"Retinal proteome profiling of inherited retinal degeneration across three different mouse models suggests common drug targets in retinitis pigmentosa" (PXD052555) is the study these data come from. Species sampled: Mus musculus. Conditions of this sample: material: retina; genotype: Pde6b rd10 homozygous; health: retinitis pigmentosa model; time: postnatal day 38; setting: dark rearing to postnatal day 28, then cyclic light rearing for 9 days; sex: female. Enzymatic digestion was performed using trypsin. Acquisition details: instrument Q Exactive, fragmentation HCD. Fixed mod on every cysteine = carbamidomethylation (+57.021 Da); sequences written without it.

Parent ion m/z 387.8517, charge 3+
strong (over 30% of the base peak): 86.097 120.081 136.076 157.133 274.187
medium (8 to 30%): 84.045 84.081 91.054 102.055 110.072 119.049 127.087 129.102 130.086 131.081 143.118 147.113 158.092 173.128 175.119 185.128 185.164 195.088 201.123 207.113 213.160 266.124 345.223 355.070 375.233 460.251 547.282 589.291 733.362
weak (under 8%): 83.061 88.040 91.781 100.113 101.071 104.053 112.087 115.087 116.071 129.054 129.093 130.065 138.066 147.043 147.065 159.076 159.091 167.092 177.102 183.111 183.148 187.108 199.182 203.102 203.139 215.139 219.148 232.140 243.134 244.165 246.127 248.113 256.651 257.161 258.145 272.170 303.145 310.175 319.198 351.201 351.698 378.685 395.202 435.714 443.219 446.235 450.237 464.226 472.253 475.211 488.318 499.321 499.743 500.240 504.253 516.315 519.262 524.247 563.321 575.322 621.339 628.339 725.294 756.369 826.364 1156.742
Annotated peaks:
  175.119 y1 +R
  274.187 y2 +V
  446.235 y4 +GD
  547.282 y5 +T
  733.362 y6 +W
  435.714 y7(2+) +H
  464.226 y8(2+) +G
  499.743 y9(2+) +A
  158.092 y1-NH3
  257.161 y2-NH3
  207.113 a2
  266.124 int. AGH
  88.040 imm. D
  110.072 imm. H
  112.087 imm. R-NH3
  136.076 imm. Y
  159.091 imm. W
Interpretation: YAGHWTGDVR 99%
Molecular formula: C52H72N16O15
Calculated mass: 1160.5363 Da
Explained intensity: 29%
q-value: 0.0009
Source protein: Lysosomal alpha-glucosidase (Gaa, P70699)
Protein's organism: Mus musculus
Order taken from the database: G7-D8